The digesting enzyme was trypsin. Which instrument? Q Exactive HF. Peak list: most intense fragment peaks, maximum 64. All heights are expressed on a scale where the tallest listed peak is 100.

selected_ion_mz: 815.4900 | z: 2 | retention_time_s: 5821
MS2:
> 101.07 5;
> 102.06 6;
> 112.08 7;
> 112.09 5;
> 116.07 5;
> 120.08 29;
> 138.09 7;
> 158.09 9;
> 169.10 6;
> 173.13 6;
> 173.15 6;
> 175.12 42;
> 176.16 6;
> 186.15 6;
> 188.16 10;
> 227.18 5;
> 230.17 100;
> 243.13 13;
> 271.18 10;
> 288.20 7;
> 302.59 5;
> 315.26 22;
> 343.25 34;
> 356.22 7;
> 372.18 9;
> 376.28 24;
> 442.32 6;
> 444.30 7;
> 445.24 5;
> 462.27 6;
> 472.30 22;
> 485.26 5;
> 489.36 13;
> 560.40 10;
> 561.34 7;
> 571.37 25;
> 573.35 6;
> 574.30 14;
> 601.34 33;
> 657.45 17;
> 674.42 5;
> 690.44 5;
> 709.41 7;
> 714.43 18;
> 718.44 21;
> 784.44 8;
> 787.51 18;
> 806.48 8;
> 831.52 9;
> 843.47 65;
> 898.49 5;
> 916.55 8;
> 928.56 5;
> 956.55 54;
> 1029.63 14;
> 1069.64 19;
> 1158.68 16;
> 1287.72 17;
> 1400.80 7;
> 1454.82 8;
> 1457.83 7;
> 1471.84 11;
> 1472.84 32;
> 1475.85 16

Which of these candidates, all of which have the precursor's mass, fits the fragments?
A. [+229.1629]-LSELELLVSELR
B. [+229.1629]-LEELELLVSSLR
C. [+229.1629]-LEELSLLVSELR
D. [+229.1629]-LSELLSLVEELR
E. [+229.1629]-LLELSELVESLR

Result: B, [+229.1629]-LEELELLVSSLR. Matched b and y ions per candidate: 4 for A, 17 for B, 10 for C, 4 for D and 4 for E.

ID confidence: very strong
Fragment ions:
* 175.12 = y1
* 288.20 = y2
* 462.27 = y4
* 561.34 = y5
* 674.42 = y6
* 787.51 = y7
* 916.55 = y8
* 1029.63 = y9
* 1158.68 = y10
* 1287.72 = y11
* 343.25 = b1
* 472.30 = b2
* 601.34 = b3
* 714.43 = b4
* 843.47 = b5
* 956.55 = b6
* 1069.64 = b7
* 158.09 = y1-NH3
* 271.18 = y2-NH3
* 445.24 = y4-NH3
* 315.26 = a1
* 444.30 = a2
* 573.35 = a3
* 928.56 = a6
* 806.48 = precursor-H2O++
* 227.18 = internal-LL
* 243.13 = internal-EL
* 356.22 = internal-LEL
* 372.18 = internal-EEL
* 485.26 = internal-ELEL
* 102.06 = immonium E
* 112.09 = immonium R-NH3
* 230.17 = tag ion
Probable co-eluting peptide: [+229.1629]-IVEFLQSFDEITAM[+15.9949]TGDGVNDAPALK[+229.1629], charge 4, m/z 814.68; its peaks: y1 376.28, b2 442.32, y2 489.36, y3 560.40, b3 571.37, y4 657.45, b4 718.44, b5 831.52